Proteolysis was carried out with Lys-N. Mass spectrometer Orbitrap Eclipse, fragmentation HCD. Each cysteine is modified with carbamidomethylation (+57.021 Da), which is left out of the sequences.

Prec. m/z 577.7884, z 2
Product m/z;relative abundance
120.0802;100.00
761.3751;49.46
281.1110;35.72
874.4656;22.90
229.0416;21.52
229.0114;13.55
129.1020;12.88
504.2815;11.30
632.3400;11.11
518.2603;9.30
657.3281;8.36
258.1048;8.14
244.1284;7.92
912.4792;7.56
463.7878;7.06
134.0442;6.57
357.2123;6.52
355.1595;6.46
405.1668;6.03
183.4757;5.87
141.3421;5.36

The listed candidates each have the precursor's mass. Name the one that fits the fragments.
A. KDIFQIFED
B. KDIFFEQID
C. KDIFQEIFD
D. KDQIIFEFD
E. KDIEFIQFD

Best fit: C
Compare the matched b and y ions: 5 for A, 4 for B, 8 for C, 4 for D and 5 for E.

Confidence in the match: 0.99
Peak assignments: 120.0802 (imm(F)), 134.0442 (y1), 244.1284 (b2), 281.1110 (y2), 357.2123 (b3), 504.2815 (b4), 518.2603 (int. IFQE), 632.3400 (b5), 761.3751 (b6), 874.4656 (b7)